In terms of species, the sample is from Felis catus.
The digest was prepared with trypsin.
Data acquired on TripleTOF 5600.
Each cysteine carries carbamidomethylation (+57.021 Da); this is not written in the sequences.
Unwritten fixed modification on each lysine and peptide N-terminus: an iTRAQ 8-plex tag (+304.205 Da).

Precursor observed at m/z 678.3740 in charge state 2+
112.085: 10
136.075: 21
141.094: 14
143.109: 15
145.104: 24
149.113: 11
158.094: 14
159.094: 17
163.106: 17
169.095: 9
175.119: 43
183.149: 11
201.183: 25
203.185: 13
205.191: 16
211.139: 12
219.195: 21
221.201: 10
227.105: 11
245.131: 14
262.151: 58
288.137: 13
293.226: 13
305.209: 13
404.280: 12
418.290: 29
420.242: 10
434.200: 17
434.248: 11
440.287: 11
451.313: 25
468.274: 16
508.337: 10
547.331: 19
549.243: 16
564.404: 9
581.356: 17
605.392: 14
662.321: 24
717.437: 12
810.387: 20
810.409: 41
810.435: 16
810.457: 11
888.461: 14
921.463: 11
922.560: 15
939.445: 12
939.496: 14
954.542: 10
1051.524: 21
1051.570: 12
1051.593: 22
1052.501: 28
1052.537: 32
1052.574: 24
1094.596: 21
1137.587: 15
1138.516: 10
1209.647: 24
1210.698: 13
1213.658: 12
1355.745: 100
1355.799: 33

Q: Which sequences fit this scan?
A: YLLLDGDSR
Match confidence: 99%

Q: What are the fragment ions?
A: 175.119 y1+ +R; 262.151 y2+ +S; 434.200 y4+ +GD; 662.321 y6+ +LD; 888.461 y8+ +LL; 468.274 b1+ +Y; 581.356 b2+ +L; 922.560 b5+ +LLD; 1094.596 b7+ +GD; 158.094 y1-NH3+; 440.287 a1+; 1355.745 precursor+; 136.075 imm. Y

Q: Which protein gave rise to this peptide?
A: FYVE-type domain-containing protein (ZFYVE21, A0ABI7XFG1), residues 146 to 154.

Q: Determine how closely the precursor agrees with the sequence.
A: The error is -4.8 ppm, given a calculated m/z of 678.3772.